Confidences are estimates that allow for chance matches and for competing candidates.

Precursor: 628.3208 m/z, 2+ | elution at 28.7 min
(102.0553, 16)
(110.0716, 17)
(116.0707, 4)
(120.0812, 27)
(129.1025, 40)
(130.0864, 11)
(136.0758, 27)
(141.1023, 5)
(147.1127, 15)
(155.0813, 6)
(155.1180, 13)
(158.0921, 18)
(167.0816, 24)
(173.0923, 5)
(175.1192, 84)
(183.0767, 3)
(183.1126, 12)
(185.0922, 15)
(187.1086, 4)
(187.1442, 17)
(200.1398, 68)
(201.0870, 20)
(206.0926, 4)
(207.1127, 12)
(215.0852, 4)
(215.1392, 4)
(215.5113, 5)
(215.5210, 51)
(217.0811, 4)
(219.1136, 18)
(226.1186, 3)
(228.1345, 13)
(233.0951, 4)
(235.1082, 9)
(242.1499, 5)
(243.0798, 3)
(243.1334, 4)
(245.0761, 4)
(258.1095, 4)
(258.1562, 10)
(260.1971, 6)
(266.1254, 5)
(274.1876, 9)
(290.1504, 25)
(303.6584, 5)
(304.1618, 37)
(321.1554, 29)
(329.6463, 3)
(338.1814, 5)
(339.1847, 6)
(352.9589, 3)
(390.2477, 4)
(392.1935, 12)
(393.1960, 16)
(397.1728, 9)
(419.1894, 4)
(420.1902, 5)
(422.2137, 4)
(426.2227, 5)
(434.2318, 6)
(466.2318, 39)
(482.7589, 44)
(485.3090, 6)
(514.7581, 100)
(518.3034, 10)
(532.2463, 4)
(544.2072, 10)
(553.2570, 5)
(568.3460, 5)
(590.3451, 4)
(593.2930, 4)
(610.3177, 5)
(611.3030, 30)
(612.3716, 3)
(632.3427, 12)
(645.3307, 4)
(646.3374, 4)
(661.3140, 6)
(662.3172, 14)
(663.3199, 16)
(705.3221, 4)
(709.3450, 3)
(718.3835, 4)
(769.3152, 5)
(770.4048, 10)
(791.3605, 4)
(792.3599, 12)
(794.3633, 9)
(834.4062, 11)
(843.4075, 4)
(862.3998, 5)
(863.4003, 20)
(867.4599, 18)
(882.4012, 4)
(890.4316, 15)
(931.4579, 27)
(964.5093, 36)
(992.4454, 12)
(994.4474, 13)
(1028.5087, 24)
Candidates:
#1 NIPPSDM(+15.99)PQIK: 0.99
PTMs: oxidation on M7
Calculated monoisotopic mass: 1254.6278 Da
Mass error: -0.6 ppm
Explained intensity: 37%
Backbone bonds with an ion: 7 of 10
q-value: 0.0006
Source protein: Unconventional myosin-Ig (MYO1G, B0I1T2)
Location: 803-813
Measured neutral mass: 1254.627 Da
Fragment ions: 129.1025 (y1-H2O), 130.0864 (y1-NH3), 147.1127 (y1), 200.1398 (a2), 228.1345 (b2), 260.1971 (y2), 397.1728 (int. PPSD), 434.2318 (y8-CH4SO++), 466.2318 (y8++), 482.7589 (y9-CH4SO++), 485.3090 (y4), 514.7581 (y9++), 544.2072 (int. PPSDM(+15.99)), 568.3460 (y5-CH4SO), 632.3427 (y5), 770.4048 (y7-CH4SO), 834.4062 (y7), 867.4599 (y8-CH4SO), 931.4579 (y8), 964.5093 (y9-CH4SO), 1028.5087 (y9)

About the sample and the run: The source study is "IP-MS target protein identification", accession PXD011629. Experimental condition: material: SDS-PAGE gel band of immunoprecipitate; treatment: immunoprecipitation with monoclonal antibody; extract: antibody pull-down, in-gel digest. The digesting enzyme was trypsin. Dissociation method: HCD.